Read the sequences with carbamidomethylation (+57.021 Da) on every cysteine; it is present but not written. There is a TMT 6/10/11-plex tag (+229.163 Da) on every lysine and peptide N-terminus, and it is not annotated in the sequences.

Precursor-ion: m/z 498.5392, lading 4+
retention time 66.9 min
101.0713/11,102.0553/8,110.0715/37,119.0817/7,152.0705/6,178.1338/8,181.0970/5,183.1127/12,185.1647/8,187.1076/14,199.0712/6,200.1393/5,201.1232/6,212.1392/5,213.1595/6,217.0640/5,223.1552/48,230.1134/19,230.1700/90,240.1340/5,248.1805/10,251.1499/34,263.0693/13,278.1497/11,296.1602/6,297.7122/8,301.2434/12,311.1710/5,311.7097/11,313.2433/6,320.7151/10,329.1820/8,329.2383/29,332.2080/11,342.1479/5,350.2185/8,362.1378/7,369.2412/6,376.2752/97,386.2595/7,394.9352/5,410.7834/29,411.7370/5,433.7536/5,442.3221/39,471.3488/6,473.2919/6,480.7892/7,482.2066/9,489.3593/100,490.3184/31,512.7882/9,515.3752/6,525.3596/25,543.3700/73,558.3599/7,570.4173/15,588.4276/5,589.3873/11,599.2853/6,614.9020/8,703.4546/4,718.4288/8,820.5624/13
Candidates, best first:
  VLTPPM[+15.9949]GTVM[+15.9949]DVLK	0.99
Mods: oxidation on M6 and oxidation on M10; Formula: C83[13C]8H157N17[15N]2O25S2; Mass error: +1.4 ppm; Source protein: Transforming growth factor-beta-induced protein ig-h3 (TGFBI, Q15582); Protein positions: 497-510; Order taken from the database: P4-M10
Identified fragments:
  230.1700 whole tag
  278.1497 int(TPP-H2O)
  296.1602 int(TPP)
  301.2434 a1
  329.2383 b1
  342.1479 int(PPM[+15.9949])
  362.1378 int(VM[+15.9949]D)
  376.2752 y1
  442.3221 b2
  471.3488 y2-H2O
  489.3593 y2
  515.3752 a3
  525.3596 b3-H2O
  543.3700 b3
  570.4173 y3-H2O
  588.4276 y3
  599.2853 int(PPM[+15.9949]GTV)
  703.4546 y4

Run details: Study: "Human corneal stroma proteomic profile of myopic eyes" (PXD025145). The specimen is from Homo sapiens. The peptides come from proteins digested with trypsin. The measurements used Q Exactive as the mass spectrometer and HCD for fragmentation.